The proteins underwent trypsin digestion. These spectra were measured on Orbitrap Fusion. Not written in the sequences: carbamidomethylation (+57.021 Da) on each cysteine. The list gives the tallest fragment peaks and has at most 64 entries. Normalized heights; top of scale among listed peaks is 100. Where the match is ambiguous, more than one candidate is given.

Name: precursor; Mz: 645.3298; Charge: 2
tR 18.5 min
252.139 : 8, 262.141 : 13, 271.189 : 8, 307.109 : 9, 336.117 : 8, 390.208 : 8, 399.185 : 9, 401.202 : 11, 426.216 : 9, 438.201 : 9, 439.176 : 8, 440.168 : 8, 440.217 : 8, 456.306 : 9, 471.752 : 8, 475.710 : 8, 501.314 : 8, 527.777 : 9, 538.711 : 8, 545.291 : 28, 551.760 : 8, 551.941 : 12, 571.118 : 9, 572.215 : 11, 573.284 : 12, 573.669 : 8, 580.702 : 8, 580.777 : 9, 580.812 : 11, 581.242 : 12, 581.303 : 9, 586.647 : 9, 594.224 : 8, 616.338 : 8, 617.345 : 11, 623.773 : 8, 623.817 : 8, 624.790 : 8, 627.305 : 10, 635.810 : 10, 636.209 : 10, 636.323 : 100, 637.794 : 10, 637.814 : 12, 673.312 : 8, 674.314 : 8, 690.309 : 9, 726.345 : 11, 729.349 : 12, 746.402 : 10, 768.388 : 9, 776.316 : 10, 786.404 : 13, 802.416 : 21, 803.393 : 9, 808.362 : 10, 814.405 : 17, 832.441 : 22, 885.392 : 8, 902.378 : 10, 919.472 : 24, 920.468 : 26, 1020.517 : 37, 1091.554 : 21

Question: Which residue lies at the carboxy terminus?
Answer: Lysine, symbol K.

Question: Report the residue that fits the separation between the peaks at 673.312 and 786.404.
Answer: The gap comes to 113.092. The residue that fits is leucine or isoleucine (L/I), residue mass 113.084.

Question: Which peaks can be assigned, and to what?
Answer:
262.14 y2 +DK
617.35 y5 +LEI
832.44 y7 +SQ
919.47 y8 +S
1020.52 y9 +T
1091.55 y10 +A
673.31 b7
786.40 b8 +L
252.14 b3-H2O
440.22 b5-H2O
768.39 b8-H2O
636.32 precursor-H2O^2
920.47 y8 isotope

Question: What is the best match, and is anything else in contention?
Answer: PTATSSQLEIDK
Estimated probability: 99%